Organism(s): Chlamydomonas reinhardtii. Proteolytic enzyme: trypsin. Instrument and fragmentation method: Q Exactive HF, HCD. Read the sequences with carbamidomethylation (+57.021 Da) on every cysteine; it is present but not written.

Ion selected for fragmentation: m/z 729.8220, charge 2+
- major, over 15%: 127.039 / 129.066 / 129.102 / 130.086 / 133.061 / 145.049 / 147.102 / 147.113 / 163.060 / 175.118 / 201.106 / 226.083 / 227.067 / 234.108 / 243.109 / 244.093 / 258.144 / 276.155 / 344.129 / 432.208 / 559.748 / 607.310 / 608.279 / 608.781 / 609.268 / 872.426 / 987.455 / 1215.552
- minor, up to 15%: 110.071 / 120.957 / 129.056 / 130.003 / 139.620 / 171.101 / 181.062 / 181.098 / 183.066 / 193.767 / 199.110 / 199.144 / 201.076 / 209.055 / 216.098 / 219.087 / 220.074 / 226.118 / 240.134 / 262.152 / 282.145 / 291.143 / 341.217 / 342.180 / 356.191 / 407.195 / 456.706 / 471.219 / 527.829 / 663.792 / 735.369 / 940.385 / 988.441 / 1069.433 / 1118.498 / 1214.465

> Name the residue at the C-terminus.
K = lysine.

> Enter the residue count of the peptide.
It contains 12 residues.

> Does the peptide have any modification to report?
No, none to report.

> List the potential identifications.
DQPMDHQSLMEK (prob. 0.99)

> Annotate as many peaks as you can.
110.071	imm. H
129.102	y1-H2O
130.086	y1-NH3
147.113	y1
216.098	a2
226.083	b2-H2O
227.067	b2-NH3
244.093	b2
258.144	y2-H2O
276.155	y2
344.129	int. PMD
407.195	y3
559.748	y9++
607.310	y5
608.279	y10++
608.781	y10++ iso1
663.792	y11-NH3++
735.369	y6
872.426	y7
987.455	y8
1118.498	y9
1215.552	y10